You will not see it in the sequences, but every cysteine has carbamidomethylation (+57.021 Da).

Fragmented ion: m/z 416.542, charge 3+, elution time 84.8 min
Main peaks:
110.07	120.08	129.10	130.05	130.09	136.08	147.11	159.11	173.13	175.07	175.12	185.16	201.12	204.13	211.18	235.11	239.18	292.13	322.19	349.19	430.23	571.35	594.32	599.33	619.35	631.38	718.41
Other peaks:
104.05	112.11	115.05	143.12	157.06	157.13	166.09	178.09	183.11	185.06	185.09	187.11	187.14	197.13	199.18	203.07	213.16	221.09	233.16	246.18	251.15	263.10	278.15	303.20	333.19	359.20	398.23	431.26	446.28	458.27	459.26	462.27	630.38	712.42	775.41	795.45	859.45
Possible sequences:
1. DSSVM[+15.9949]LHLAMK (confident, 99%)
Mods: oxidation on M5 | Elemental formula: C52H90N14O17S2 | Theoretical neutral mass: 1246.6050 Da | Intensity explained: 30% | Measured neutral mass: 1246.604 Da | Stretches of unproven order: D1-S2, S3-V4
Fragment matches: 104.05 (M immonium), 110.07 (H immonium), 129.10 (y(1)-H2O), 130.09 (y(1)-NH3), 147.11 (y(1)), 175.07 (a(2)), 185.06 (b(2)-H2O), 203.07 (b(2)), 278.15 (y(2)), 322.19 (int HLA), 349.19 (y(3)), 398.23 (y(7)-CH4SO++), 430.23 (y(7)++), 462.27 (y(4)), 599.33 (y(5)), 712.42 (y(6)), 795.45 (y(7)-CH4SO), 859.45 (y(7))

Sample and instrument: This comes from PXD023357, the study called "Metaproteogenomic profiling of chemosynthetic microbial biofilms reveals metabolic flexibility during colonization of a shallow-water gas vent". Experimental condition: organism: microbial mat metagenome (Epsilon- and Gammaproteobacteria); material: filamentous microbial biofilm; setting: shallow-water marine gas vent, about 3 m depth; extract: total protein, Laemmli buffer and urea, in-gel trypsin digest; method: label-free nanoLC-MS/MS, C18, Q Exactive HF, data-dependent acquisition. Proteolysis was carried out with trypsin.